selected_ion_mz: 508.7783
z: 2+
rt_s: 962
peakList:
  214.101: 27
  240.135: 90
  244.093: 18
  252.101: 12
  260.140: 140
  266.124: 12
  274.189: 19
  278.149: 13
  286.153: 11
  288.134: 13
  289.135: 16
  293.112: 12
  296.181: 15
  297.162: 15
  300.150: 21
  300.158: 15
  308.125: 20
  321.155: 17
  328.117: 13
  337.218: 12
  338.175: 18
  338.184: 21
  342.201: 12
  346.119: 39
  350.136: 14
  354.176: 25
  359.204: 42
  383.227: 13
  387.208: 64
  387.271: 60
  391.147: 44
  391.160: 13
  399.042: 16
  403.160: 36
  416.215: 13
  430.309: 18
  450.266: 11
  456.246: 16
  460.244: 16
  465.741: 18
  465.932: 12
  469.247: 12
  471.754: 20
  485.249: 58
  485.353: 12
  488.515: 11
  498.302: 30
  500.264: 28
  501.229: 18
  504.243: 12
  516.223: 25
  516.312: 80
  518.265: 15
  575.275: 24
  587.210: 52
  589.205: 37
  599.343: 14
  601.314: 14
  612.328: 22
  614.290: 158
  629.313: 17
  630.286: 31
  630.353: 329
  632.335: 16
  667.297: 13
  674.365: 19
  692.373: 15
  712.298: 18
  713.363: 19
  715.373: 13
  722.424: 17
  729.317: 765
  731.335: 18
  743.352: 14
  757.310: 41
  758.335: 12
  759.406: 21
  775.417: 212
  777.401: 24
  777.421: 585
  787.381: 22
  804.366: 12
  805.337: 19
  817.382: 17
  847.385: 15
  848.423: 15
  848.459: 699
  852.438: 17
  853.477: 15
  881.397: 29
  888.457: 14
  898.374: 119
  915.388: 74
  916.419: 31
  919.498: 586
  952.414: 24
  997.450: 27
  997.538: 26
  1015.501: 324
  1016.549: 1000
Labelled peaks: {"b3": 240.135, "y2": 274.189, "int. ELV": 342.201, "a4": 359.204, "b4": 387.208, "y3": 387.271, "int. FNE": 391.160, "y7-NH3²⁺": 416.215, "int. NELV": 456.246, "y4-H2O": 498.302, "parent-NH3²⁺": 500.264, "int. FNEL": 504.243, "y4": 516.312, "b6": 630.286, "y5": 630.353, "y6-H2O": 759.406, "y6": 777.421, "y7": 848.459, "y8": 919.498, "parent": 1016.549}
Possible peptides:
- PAAFNELVR (near certain)
Chemical formula: C46H73N13O13 | Theoretical neutral mass: 1015.5451 Da | Precursor error: -3.0 ppm | Share of listed intensity explained: 54% | Backbone bonds with an ion: 7 of 8 | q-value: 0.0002 | Measured neutral mass: 1015.542 Da | Cleavage: one end was not made by the enzyme

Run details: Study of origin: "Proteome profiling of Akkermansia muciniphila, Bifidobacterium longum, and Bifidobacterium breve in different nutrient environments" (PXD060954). Taxon: Akkermansia muciniphila ATCC BAA-835. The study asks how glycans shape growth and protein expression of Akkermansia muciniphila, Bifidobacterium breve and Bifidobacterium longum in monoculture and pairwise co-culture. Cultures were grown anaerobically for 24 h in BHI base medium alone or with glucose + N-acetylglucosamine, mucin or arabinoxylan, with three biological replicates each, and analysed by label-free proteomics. Sample conditions: strain: ATCC BAA-835; treatment: monoculture; medium: BHI base medium; material: cell pellet; time: 24 h. enzyme=trypsin. Mass spectrometer: timsTOF Pro.